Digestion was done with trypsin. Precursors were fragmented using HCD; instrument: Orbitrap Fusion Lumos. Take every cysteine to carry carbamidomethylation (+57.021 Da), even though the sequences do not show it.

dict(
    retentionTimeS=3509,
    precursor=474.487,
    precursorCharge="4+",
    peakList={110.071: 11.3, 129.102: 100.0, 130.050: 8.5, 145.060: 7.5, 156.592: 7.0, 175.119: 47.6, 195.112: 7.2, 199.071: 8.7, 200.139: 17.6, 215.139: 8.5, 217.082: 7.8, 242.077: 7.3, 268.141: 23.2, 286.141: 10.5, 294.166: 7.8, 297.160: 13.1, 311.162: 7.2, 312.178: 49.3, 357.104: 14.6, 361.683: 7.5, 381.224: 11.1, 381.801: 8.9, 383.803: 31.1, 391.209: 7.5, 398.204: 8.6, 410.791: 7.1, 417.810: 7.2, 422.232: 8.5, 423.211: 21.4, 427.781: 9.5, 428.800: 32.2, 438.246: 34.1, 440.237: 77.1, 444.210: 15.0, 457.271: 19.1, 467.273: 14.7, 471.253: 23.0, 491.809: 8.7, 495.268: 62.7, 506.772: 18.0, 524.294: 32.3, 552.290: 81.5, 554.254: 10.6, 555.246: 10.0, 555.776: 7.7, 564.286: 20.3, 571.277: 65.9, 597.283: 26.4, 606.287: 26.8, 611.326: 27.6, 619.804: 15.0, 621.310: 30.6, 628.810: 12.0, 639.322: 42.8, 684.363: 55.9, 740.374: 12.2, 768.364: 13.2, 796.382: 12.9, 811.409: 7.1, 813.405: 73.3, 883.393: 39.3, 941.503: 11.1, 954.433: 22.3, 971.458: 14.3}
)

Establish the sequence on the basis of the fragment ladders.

Neutral mass 1893.919 Da (precursor m/z 474.487, 4+).

y-ion series, C-terminus onward, starting at 19.018 (water plus a proton):
y1 175.119: +156.101 = R
y2 312.178: +137.059 = H
y3 440.237: +128.059 = Q
y4 571.277: +131.040 = M
y5 684.363: +113.086 = L/I
y6 813.405: +129.042 = E
y7 941.503: +128.098 = K
MH+ minus the last y ion: 953.42 = an open gap

With a proton (1.007) as the starting point, the b ladder from the N-terminus reads:
b ion 268.141: +267.134 = an open gap
b ion 381.224: +113.083 = L/I
b ion 438.246: +57.022 = G
b ion 495.268: +57.022 = G
b ion 552.290: +57.022 = G
b ion 639.322: +87.032 = S
b ion 768.364: +129.042 = E
b ion 883.393: +115.029 = D
b ion 954.433: +71.040 = A

That gives {267.134}LGGGSEDAKELMQHR; these steps do not settle the rest. Leu and Ile weigh the same, so both are written L.

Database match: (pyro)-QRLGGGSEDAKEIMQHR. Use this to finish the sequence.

- (pyro)-QR: calculated 267.133, observed 267.134
Total: 1893.912 Da calculated, 1893.919 Da from the precursor.

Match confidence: near certain
Peak assignments: [(110.071, "H immonium"), (145.060, "internal GS"), (156.592, "y2 2+"), (175.119, "y1"), (199.071, "internal SE-H2O"), (200.139, "internal AK"), (217.082, "internal SE"), (268.141, "b2"), (286.141, "y4 2+"), (294.166, "y2-H2O"), (311.162, "b7-H2O 2+"), (312.178, "y2"), (381.224, "b3"), (398.204, "y6-H2O 2+"), (423.211, "y3-NH3"), (438.246, "b4"), (440.237, "y3"), (444.210, "internal EDAK"), (467.273, "a5"), (471.253, "y7 2+"), (495.268, "b5"), (506.772, "y8 2+"), (524.294, "a6"), (552.290, "b6"), (554.254, "y4-NH3"), (555.776, "y9-NH3 2+"), (564.286, "y9 2+"), (571.277, "y4"), (597.283, "b12-H2O 2+"), (606.287, "b12 2+"), (611.326, "a7"), (619.804, "y10-H2O 2+"), (621.310, "b7-H2O"), (628.810, "y10 2+"), (639.322, "b7"), (684.363, "y5"), (740.374, "a8"), (768.364, "b8"), (796.382, "y6-NH3"), (813.405, "y6"), (883.393, "b9"), (941.503, "y7"), (954.433, "b10")]